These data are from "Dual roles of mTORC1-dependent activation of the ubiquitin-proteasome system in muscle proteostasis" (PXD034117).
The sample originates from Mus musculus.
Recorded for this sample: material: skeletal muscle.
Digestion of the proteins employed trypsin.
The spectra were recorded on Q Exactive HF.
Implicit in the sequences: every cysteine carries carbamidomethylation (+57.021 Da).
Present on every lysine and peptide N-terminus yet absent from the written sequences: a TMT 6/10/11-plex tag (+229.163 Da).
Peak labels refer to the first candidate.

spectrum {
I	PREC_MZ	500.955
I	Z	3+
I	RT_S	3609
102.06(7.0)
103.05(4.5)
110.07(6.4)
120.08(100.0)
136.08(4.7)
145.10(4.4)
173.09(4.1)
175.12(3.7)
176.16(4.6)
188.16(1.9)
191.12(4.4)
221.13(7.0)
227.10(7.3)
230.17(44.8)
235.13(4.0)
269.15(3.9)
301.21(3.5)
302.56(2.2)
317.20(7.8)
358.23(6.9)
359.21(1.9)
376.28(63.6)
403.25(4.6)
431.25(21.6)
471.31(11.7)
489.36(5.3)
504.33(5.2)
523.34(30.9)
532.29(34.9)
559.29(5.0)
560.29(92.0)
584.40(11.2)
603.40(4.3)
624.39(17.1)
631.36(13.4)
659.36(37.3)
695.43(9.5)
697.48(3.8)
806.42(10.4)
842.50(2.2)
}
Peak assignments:
* 102.06 = imm(E)
* 120.08 = imm(F)
* 145.10 = internal AT-CO
* 173.09 = internal AT
* 230.17 = intact tag
* 317.20 = b1
* 376.28 = y1
* 403.25 = a2
* 431.25 = b2
* 523.34 = y2
* 532.29 = a3
* 560.29 = b3
* 624.39 = y3
* 631.36 = a4
* 659.36 = b4
* 695.43 = y4
* 806.42 = b5
* 842.50 = y5
Best hit: SNEVFATFK (prob. 0.99)
Chemical formula: C64[13C]8H111N13[15N]2O19; Monoisotopic mass: 1499.8390 Da; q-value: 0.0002; Protein: Beta-taxilin (Txlnb, Q8VBT1); Location: 380-388; Protein's organism: Mus musculus; Residues whose order the peaks leave open: none